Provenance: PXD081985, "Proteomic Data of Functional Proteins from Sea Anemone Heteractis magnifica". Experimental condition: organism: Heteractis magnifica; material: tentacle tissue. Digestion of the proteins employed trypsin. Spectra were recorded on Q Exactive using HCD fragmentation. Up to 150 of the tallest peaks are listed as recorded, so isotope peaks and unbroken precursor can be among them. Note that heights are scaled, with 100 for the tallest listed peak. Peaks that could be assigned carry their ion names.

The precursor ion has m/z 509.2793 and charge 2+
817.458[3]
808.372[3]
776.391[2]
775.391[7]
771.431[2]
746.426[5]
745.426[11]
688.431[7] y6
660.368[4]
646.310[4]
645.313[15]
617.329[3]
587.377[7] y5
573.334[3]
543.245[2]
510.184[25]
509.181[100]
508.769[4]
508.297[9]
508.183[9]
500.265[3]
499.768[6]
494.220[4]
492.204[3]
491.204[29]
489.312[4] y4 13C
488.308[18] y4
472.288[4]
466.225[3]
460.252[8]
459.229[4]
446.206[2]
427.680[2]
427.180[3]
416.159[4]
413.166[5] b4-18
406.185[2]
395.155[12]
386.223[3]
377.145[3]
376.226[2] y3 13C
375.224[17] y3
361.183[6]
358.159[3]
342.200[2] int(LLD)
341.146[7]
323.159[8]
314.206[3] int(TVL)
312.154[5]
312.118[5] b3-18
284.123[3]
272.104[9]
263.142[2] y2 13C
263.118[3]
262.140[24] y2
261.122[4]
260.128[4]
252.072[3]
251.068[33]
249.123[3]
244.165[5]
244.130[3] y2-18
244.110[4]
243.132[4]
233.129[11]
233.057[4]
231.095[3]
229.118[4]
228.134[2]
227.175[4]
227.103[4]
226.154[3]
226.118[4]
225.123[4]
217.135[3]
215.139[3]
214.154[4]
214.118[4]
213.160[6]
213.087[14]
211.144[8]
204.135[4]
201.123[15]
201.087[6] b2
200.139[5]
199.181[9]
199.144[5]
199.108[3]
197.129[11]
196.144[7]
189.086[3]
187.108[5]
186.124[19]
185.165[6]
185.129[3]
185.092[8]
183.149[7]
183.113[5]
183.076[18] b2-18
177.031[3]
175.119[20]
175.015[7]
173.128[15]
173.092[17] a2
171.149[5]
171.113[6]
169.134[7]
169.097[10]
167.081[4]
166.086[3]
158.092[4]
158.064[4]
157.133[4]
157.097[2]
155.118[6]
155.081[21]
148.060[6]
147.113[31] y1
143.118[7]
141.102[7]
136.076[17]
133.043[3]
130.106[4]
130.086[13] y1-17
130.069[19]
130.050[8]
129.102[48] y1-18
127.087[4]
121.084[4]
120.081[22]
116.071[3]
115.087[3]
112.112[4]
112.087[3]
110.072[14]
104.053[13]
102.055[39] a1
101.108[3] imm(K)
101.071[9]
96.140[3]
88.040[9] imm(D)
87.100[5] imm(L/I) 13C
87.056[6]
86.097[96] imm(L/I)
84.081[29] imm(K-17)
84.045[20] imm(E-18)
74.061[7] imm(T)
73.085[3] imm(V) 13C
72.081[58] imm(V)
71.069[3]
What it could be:
#1 EAETVLLDK (confidence 0.99)
PTMs: none
Calculated mass: 1016.5390 Da
Precursor error: +5.0 ppm
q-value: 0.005
Neutral mass: 1016.544 Da
Residues whose order the peaks leave open: E1-A2